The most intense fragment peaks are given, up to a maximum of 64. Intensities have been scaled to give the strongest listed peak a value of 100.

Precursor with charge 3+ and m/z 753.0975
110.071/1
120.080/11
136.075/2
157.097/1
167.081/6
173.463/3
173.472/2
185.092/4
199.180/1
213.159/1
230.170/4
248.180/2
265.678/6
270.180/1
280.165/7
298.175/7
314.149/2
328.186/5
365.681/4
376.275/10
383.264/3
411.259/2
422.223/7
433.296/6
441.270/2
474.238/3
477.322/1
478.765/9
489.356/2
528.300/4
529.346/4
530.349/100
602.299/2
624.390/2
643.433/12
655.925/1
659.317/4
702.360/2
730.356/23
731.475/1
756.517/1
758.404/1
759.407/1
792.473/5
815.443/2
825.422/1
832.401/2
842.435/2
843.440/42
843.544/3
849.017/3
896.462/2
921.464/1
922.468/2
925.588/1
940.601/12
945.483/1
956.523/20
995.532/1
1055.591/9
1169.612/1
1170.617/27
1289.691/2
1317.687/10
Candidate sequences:
- (tmt)-EDQGALLVDFPSLIPGK(tmt) (prob. 99%)
Chemical formula: C98[13C]8H171N21[15N]2O30
Precursor mass error: -2.9 ppm
Bond coverage: 15 of 16
Taxon: Chaetomium thermophilum
Order not shown by the fragments: E1-D2
Identified fragments: 120.08 [immonium F], 157.10 [internal PS-28], 167.08 [internal PS-18], 185.09 [internal PS], 213.16 [internal LV], 230.17 [cleaved tag], 265.68 [y3^2], 280.17 [internal PSL-18], 298.18 [internal PSL], 328.19 [internal LVD], 376.28 [y1], 411.26 [internal PSLI], 433.30 [y2], 441.27 [internal LLVD], 474.24 [b2], 530.35 [y3], 602.30 [b3], 643.43 [y4], 659.32 [b4], 702.36 [a5], 730.36 [b5], 756.52 [y5], 815.44 [a6], 825.42 [b6-18], 843.44 [b6], 843.54 [y6], 940.60 [y7], 956.52 [b7], 1055.59 [b8], 1170.62 [b9], 1289.69 [a10], 1317.69 [b10]

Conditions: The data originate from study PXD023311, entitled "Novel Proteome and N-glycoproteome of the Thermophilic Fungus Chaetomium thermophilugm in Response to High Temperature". The specimen is from Thermochaetoides thermophila. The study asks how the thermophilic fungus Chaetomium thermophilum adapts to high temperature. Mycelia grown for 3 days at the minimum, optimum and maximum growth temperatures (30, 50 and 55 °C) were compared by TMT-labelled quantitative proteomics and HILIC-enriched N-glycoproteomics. Sample details: strain: CGMCC 3.17990; material: mycelium; medium: CCM medium; time: 3 days growth; temperature: 30, 50 and 55 °C mixed in one TMT set; fraction: 5. Proteolysis: trypsin. Spectra from Q Exactive Plus, fragmentation method HCD.